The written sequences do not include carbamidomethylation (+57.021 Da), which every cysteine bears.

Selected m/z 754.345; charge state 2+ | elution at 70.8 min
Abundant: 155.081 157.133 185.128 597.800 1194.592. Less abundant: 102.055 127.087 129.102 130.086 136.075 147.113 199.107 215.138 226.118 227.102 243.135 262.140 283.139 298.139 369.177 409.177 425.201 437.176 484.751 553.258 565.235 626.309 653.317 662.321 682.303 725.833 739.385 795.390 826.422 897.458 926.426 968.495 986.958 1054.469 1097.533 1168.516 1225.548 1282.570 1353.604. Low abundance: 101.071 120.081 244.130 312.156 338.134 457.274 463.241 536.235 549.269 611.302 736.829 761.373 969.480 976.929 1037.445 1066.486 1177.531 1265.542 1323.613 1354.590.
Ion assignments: y(1) (147.113), y(2) (262.140), y(3) (425.201), y(4) (553.258), y(5) (682.303), y(6) (795.390), y(7) (926.426), y(9) (1168.516), y(10) (1225.548), y(11) (1282.570), y(12) (1353.604), y(13)++ (725.833), b(2) (155.081), b(3) (226.118), b(4) (283.139), y(1)-H2O (129.102), y(1)-NH3 (130.086), y(2)-H2O (244.130), y(4)-NH3 (536.235), y(11)-NH3 (1265.542), b(6)-NH3 (437.176), b(7)-NH3 (565.235), a(2) (127.087), immonium Q (101.071), immonium E (102.055), immonium Y (136.075)
Best hit: GPAGGNQMLEQYDK (0.99)
PTMs: none
Theoretical neutral mass: 1506.6773 Da
Share of listed intensity explained: 34%
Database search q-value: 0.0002
Protein: Protein-L-isoaspartate(D-aspartate) O-methyltransferase (PCMT1, P22061)
Taxon: Homo sapiens
Observed mass: 1506.675 Da
Peptide ends: one end was not made by the enzyme

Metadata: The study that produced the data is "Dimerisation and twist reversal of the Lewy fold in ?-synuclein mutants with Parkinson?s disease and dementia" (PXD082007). The material is from Homo sapiens. Recorded for this sample: material: brain; extract: sarkosyl-insoluble fraction; method: label-free LC-MS/MS, Q Exactive Plus. The peptides result from digestion with trypsin. The peptide ions were fragmented by HCD.